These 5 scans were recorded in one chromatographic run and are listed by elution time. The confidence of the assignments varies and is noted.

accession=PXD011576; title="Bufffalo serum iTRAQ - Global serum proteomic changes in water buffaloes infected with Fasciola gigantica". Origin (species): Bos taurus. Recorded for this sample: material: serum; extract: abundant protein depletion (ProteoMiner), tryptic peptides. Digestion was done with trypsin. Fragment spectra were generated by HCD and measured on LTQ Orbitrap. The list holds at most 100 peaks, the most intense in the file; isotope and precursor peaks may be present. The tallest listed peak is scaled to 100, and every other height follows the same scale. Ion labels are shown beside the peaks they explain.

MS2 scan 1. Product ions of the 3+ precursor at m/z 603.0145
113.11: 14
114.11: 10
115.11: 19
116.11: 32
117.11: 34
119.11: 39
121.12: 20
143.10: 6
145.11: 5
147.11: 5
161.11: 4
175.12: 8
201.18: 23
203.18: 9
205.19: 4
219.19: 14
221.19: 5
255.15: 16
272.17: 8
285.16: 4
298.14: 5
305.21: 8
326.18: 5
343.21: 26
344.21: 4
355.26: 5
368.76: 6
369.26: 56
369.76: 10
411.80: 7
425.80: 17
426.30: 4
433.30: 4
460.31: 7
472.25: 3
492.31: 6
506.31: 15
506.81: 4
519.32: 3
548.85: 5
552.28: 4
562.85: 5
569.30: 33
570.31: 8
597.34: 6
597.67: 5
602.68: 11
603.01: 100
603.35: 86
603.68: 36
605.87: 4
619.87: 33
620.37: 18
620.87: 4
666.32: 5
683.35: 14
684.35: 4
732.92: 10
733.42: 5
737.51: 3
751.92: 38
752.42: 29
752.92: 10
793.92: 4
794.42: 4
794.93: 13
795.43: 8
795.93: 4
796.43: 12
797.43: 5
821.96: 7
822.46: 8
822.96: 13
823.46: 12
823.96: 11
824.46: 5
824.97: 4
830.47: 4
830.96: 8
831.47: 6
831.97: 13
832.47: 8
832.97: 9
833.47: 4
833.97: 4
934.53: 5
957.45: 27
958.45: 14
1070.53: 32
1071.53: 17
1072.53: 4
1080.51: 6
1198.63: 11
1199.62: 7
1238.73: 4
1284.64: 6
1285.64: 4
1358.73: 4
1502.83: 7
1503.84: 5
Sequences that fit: no confident match

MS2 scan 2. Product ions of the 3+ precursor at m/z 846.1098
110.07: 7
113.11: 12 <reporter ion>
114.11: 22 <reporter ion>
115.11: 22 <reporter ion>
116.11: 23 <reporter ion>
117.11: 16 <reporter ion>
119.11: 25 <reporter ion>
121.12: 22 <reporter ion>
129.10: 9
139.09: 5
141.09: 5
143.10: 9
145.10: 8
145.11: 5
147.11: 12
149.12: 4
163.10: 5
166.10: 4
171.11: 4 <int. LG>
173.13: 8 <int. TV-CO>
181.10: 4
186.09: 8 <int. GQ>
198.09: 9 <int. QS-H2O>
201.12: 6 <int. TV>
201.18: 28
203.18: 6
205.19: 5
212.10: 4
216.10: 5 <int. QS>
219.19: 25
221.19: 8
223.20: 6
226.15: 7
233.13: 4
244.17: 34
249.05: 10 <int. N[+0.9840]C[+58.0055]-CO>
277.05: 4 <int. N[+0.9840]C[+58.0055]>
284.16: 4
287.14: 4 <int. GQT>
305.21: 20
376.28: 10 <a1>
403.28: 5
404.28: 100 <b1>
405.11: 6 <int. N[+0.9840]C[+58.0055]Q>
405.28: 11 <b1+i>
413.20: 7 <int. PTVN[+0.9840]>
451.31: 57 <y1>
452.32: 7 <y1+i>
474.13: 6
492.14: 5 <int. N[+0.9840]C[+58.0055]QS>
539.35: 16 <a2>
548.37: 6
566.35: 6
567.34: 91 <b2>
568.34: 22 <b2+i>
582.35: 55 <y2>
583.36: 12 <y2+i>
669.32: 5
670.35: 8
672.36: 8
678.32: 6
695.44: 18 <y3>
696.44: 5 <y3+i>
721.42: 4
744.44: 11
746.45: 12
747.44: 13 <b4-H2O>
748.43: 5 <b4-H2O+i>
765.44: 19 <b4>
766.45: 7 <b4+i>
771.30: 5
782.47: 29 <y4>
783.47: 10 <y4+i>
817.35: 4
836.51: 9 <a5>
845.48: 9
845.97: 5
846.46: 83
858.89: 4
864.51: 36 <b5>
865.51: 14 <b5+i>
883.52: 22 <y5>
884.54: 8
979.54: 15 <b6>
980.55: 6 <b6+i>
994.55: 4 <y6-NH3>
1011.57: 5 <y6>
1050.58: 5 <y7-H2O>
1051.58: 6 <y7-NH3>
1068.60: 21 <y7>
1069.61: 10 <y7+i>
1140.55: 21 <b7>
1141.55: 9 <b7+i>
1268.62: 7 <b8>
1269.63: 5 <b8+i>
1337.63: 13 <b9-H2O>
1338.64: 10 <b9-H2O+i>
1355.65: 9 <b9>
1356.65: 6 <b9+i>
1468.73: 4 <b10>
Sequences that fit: {"[+304.2054]-VYPTVN[+0.9840]C[+58.0055]QSLGQTSLMK[+304.2054]": "strong, 90%"}

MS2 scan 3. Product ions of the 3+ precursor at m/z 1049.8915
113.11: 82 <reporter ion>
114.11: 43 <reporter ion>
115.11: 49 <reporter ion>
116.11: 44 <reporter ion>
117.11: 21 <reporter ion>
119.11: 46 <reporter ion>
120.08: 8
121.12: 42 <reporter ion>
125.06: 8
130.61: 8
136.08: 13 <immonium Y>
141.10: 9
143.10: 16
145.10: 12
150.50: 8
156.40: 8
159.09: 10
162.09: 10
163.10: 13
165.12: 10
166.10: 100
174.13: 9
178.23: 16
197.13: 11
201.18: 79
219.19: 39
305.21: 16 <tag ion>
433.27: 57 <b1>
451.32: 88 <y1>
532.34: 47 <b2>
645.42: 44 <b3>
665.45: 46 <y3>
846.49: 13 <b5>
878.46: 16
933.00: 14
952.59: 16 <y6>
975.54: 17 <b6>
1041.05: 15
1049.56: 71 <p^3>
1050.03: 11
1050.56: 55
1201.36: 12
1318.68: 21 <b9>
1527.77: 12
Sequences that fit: {"(itraq8)-QVLSNENTQLNSNN(deam)GYLSTVTIK(itraq8) picked at isotope +1": "weak, 60%", "(itraq8)-QVLSNENTQLNSN(deam)NGYLSTVTIK(itraq8) picked at isotope +1": "very weak, 15%", "(itraq8)-QVLSNENTQLN(deam)SNNGYLSTVTIK(itraq8) picked at isotope +1": "very weak, 10%"}

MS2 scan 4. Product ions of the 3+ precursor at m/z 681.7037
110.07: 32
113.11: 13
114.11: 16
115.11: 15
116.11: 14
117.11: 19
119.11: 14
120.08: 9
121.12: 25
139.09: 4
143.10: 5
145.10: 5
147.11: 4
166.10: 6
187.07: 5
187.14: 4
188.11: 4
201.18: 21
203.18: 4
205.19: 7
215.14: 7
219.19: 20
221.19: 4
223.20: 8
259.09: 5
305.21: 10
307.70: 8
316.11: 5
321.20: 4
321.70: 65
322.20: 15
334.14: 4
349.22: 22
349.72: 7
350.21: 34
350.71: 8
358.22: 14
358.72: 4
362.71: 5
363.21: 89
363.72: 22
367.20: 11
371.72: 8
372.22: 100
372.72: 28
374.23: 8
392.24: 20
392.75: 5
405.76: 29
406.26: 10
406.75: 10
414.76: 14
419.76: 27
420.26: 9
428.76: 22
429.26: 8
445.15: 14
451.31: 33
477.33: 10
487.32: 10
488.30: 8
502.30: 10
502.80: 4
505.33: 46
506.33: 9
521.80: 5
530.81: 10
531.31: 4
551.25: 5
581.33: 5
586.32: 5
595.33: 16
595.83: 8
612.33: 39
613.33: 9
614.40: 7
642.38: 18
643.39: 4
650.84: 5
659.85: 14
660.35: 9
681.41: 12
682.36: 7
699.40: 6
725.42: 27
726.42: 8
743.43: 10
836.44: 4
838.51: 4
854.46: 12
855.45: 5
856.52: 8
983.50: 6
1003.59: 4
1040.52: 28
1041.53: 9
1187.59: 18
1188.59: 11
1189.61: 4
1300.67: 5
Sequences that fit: not identified

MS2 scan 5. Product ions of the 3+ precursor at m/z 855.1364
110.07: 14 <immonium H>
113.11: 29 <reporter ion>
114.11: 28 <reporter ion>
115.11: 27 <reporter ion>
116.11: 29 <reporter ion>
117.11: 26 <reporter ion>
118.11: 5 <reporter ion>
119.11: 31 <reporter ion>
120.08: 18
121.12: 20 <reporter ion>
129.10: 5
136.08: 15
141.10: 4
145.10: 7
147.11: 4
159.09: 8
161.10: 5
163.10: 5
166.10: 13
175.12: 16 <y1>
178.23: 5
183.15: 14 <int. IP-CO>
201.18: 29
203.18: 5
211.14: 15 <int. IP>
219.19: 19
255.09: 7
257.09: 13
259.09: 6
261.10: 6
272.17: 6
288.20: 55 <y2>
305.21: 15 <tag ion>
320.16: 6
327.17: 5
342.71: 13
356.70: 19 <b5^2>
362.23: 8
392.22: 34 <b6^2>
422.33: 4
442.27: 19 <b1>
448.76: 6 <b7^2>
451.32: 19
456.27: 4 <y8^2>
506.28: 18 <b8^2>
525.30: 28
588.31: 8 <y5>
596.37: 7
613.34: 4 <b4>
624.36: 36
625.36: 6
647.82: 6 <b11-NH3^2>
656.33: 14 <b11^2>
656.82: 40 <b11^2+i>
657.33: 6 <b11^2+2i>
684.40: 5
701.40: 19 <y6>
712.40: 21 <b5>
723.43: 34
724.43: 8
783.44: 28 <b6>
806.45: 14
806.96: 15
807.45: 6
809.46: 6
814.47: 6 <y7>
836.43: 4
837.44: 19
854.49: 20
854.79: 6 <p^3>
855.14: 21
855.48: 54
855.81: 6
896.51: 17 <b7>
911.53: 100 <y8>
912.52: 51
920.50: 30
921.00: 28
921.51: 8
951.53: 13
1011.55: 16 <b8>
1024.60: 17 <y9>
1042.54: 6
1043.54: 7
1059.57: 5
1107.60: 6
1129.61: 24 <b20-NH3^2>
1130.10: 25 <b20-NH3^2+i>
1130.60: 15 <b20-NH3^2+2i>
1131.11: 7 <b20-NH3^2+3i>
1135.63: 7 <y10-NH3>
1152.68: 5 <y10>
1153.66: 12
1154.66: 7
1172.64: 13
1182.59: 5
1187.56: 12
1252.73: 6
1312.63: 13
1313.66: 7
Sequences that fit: {"(itraq8)-HGGGVALDGQDVQIPLLQGDLR picked at isotope +1": "moderate, 65%", "(itraq8)-HGGGVALDGQ(deam)DVQIPLLQGDLR": "very weak, 25%", "(itraq8)-HGGGVALDGQDVQ(deam)IPLLQGDLR": "very weak, 10%"}